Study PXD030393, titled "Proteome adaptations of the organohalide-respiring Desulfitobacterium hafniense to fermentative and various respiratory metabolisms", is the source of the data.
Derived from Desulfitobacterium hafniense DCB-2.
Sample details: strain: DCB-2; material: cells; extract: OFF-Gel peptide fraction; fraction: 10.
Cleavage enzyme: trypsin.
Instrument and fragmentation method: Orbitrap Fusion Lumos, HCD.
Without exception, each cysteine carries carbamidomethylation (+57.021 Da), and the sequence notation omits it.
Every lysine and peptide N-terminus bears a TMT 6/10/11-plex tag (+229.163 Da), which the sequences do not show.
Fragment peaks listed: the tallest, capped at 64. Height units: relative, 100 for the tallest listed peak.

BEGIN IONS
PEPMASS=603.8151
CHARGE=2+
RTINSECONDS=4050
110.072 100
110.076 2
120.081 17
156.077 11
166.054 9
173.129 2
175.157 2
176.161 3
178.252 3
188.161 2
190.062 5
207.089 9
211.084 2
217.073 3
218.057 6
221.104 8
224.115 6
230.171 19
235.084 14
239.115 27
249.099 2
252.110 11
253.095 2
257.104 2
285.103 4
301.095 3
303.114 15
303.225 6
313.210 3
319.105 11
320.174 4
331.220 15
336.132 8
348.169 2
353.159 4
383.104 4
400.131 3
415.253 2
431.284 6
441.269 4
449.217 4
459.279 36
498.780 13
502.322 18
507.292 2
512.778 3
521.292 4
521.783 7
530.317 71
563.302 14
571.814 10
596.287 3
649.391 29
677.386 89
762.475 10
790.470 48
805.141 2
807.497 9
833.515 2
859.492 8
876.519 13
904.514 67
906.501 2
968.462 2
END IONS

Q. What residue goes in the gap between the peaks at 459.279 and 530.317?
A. Observed 71.038, residue mass 71.037, matched to alanine (A).

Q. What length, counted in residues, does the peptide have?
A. Number of residues: 8.

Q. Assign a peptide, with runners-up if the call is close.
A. TQAFLNHM[Oxidation] (fairly high, 95%)

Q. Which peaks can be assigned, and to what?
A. H immonium at 110.072, F immonium at 120.081, y1 at 166.054, internal-NH-28 at 224.115, tag ion at 230.171, y2-64 at 239.115, internal-NH at 252.110, y2-18 at 285.103, y2 at 303.114, a1 at 303.225, b1 at 331.220, y3-64 at 353.159, y3-17 at 400.131, a2 at 431.284, b2-18 at 441.269, b2 at 459.279, a3 at 502.322, b7-17(2+) at 512.778, b7(2+) at 521.292, b3 at 530.317, prec-64(2+) at 571.814, a4 at 649.391, b4 at 677.386, a5 at 762.475, b5 at 790.470, a6 at 876.519, b6 at 904.514

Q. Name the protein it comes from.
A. ABC transporter related (Dhaf_4548, B8FWQ1), residues 244 to 251.